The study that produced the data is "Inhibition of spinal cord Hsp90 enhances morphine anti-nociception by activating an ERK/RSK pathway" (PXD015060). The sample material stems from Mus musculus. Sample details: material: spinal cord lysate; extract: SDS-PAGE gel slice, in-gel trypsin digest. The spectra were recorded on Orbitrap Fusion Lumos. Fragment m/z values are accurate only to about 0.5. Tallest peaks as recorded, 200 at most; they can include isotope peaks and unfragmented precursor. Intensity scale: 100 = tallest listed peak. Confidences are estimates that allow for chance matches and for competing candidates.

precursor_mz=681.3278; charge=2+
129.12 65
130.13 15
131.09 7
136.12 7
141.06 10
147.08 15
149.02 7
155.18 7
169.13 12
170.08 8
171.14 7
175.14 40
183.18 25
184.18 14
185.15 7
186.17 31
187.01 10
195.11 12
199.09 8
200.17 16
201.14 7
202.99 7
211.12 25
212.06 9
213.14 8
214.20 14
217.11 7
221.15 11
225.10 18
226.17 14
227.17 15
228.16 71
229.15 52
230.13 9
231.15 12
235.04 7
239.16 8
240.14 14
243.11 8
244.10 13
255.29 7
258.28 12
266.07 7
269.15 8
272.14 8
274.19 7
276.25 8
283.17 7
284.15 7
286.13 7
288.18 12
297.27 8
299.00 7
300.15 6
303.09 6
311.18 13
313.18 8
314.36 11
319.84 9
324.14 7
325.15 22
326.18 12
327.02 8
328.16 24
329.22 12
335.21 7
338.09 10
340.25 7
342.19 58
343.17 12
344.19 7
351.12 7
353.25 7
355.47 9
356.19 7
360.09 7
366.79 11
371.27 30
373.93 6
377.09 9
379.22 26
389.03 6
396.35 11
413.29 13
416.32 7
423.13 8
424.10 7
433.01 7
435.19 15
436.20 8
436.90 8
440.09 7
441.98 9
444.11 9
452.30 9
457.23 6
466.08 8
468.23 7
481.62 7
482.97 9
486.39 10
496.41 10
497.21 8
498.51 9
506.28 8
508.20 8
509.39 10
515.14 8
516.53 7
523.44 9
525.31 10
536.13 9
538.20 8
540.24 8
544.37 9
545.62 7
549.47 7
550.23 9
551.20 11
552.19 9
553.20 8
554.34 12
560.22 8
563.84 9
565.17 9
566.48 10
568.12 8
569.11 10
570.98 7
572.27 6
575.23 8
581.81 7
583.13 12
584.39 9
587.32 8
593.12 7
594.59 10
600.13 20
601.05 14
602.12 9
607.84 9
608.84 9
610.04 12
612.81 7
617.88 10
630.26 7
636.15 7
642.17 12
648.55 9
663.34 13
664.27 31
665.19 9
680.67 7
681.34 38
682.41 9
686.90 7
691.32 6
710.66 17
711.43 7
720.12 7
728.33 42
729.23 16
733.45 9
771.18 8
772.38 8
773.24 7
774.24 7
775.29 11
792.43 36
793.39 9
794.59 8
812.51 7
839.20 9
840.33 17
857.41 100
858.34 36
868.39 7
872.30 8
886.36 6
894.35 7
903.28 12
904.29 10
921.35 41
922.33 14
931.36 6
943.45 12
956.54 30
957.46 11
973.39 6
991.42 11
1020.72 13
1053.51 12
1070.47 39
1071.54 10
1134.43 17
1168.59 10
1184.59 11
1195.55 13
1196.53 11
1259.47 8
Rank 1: INNVEQNDM(ox)LR
How sure: 99%
Theoretical neutral mass: 1360.6405 Da
Error: +0.4 ppm
Cleavages seen: 9 of 10
Protein match: Sodium/hydrogen exchanger 7 (Slc9a7, Q8BLV3)
Residues: 164-174
Peak assignments: 228.16 b2, 342.19 b3, 921.35 y7, 175.14 y1, 792.43 y6, 664.27 y5, 211.12 b2-NH3, 325.15 b3-NH3, 200.17 a2, 435.19 y3, 922.33 y7 13C, 413.29 a4, 288.18 y2, 550.23 y4, 793.39 y6 13C, 665.19 y5 13C, 324.14 b3-H2O, 812.51 b7